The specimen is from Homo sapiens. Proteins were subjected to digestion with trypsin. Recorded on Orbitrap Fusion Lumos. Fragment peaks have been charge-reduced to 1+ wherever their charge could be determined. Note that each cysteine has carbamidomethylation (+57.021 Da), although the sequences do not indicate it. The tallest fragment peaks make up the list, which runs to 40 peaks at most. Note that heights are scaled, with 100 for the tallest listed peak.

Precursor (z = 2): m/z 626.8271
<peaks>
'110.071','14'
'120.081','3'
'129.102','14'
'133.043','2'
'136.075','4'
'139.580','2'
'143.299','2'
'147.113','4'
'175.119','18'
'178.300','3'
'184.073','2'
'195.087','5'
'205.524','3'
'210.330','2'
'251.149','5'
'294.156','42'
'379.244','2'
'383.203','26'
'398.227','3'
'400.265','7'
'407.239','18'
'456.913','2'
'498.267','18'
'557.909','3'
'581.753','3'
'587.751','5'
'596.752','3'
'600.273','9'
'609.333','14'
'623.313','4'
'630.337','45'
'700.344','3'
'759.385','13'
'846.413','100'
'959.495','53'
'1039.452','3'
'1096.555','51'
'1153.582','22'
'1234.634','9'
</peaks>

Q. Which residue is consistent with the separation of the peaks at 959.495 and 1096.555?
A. A gap of 137.060 fits histidine (H), residue mass 137.059.

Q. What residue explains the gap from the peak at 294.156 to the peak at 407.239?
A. gap=113.083; residue=leucine or isoleucine (L/I); residue mass=113.084

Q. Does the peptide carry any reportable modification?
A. No, there is none to report.

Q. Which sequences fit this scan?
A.
* VGHLSEPLMNR | near certain, 99%

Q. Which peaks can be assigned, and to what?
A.
- imm. H, 110.071
- a2, 129.102
- y1, 175.119
- int GH, 195.087
- int HL, 251.149
- b3, 294.156
- a4, 379.244
- b4, 407.239
- b6, 623.313
- y5, 630.337
- y6, 759.385
- y7, 846.413
- y8, 959.495
- y9, 1096.555
- y10, 1153.582

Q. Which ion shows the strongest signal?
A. At m/z 846.413 the ion is y7, which denotes the last 7 residues (SEPLMNR), charge 1+.